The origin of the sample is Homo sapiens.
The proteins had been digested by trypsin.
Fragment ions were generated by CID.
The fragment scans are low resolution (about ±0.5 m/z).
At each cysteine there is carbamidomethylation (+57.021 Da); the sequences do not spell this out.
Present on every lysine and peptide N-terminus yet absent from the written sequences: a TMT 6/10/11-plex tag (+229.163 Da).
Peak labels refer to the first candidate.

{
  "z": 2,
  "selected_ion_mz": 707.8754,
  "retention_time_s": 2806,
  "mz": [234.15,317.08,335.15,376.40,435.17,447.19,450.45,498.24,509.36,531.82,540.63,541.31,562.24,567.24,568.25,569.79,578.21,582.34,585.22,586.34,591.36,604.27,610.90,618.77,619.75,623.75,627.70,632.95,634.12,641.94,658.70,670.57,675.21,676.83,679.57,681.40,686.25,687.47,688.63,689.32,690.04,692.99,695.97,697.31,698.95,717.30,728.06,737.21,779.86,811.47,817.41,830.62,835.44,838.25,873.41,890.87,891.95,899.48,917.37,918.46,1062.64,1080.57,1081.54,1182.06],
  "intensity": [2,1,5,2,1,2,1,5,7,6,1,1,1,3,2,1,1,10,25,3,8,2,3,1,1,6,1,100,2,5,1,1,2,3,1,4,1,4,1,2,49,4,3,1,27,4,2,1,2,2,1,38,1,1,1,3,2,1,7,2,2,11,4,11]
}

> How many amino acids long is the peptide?
Length: 10 residues.

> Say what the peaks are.
234.15 is y2 +TN, 335.15 is y3 +T, 498.24 is y4 +Y, 585.22 is y5 +S, 604.27 is b3 +TCL, 717.30 is b4 +L, 830.62 is b5 +I, 917.37 is b6 +S, 1080.57 is b7 +Y, 567.24 is y5-H2O, 681.40 is y6-NH3, 698.95 is prec-H2O(2+), 918.46 is b6 isotope, 1081.54 is b7 isotope

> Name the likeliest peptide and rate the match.
TCLLISYTTN 99%

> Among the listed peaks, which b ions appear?
b3, b4, b5, b6 and b7.